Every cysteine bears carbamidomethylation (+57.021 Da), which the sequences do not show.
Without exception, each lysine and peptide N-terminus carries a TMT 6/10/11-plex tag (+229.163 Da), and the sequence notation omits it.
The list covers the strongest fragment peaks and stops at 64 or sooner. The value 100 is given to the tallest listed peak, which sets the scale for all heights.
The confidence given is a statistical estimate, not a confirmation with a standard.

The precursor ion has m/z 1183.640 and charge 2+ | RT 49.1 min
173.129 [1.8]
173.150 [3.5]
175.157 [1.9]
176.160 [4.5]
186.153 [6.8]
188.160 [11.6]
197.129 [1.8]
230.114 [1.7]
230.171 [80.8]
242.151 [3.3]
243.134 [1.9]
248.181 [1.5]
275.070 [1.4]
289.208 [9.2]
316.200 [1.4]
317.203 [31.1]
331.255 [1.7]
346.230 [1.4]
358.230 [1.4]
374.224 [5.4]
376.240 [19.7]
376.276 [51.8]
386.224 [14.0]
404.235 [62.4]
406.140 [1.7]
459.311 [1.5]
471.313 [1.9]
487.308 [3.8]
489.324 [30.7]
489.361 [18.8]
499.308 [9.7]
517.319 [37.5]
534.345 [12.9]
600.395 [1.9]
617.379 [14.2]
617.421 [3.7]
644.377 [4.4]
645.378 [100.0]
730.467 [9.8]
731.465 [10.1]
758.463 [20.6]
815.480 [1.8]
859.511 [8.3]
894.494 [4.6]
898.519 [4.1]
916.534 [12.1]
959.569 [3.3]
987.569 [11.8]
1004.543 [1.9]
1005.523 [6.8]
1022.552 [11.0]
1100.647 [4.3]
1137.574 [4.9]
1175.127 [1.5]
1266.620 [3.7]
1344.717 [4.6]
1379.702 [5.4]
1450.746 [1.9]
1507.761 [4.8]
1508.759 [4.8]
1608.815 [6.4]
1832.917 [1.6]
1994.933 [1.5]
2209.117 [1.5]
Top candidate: SSIQITGALEDQM(+31.99)NQLK (confidence 90%)
PTMs: dioxidation on M13
Formula: C94[13C]8H174N24[15N]2O35S
Calculated monoisotopic mass: 2365.2565 Da
Matched intensity: 89%
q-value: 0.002
Protein: Alpha-actinin-2 (Actn2, Q9JI91)
Protein positions: 663-679
Species: Mus musculus
Observed mass: 2365.265 Da
Residues the ladder does not order: none
Assignments:
- 230.114: internal-TGA
- 230.171: whole tag
- 242.151: internal-IQ
- 243.134: internal-LE
- 289.208: a1
- 317.203: b1
- 376.240: a2
- 376.276: y1
- 386.224: b2-H2O
- 404.235: b2
- 406.140: internal-QM(+31.99)N
- 489.324: a3
- 489.361: y2
- 499.308: b3-H2O
- 517.319: b3
- 600.395: y3-NH3
- 617.379: a4
- 617.421: y3
- 645.378: b4
- 730.467: a5
- 731.465: y4
- 758.463: b5
- 859.511: b6
- 894.494: y5
- 898.519: b7-H2O
- 916.534: b7
- 959.569: a8
- 987.569: b8
- 1005.523: y6-NH3
- 1022.552: y6
- 1100.647: b9
- 1137.574: y7
- 1175.127: precursor-NH3++
- 1266.620: y8
- 1344.717: b11
- 1379.702: y9
- 1450.746: y10
- 1507.761: y11
- 1508.759: y11 M+1
- 1608.815: y12
- 1832.917: y14-NH3

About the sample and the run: Sample source (organism): Mus musculus. Sample conditions: strain: C57BL/6 background; material: tibialis anterior muscle; health: mixed: healthy and Duchenne muscular dystrophy models; time: 80 weeks of age; multiplexed genotypes: wild type, mdx, mdx52 (3 mice each); fraction: IEF fraction 41. The digesting enzyme was trypsin. The measurements used Q Exactive as the mass spectrometer and HCD for fragmentation.